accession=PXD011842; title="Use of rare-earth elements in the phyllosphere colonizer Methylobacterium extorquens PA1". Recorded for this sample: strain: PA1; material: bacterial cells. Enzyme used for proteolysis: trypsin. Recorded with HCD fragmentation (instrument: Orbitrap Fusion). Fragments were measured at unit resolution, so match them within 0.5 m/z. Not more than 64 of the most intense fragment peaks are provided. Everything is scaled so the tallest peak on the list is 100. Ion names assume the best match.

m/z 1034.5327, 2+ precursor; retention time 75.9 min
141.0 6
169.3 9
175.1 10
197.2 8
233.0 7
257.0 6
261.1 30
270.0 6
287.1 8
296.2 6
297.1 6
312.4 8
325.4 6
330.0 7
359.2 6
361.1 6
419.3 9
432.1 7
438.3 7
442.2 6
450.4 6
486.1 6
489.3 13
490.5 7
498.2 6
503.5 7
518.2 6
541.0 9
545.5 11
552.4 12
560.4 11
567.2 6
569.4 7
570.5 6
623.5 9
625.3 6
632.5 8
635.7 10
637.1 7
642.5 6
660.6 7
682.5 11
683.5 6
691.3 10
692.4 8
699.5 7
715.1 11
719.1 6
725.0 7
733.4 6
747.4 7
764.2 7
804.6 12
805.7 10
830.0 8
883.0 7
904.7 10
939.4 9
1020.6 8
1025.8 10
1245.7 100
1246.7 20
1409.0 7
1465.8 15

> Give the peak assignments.
175.1	y1
361.1	y3
489.3	y4
560.4	y5
691.3	y6
804.6	y7
1245.7	y11
623.5	y11++
1465.8	y13
733.4	y13++
904.7	y17++
261.1	b2
660.6	b7
642.5	b7-H2O
632.5	a7
1025.8	precursor-H2O++

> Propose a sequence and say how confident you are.
1) LFIGTAGYPSQEIMAQSVR [99%]

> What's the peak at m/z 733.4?
The peak at m/z 733.4 belongs to y13++, i.e. the last 13 residues (GYPSQEIMAQSVR), charge 2+.

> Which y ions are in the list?
y1, y3, y4, y5, y6, y7, y11, y13 and y17.

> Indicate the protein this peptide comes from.
Multifunctional fusion protein (thiG, A0A2N9AY95), residues 34 to 52.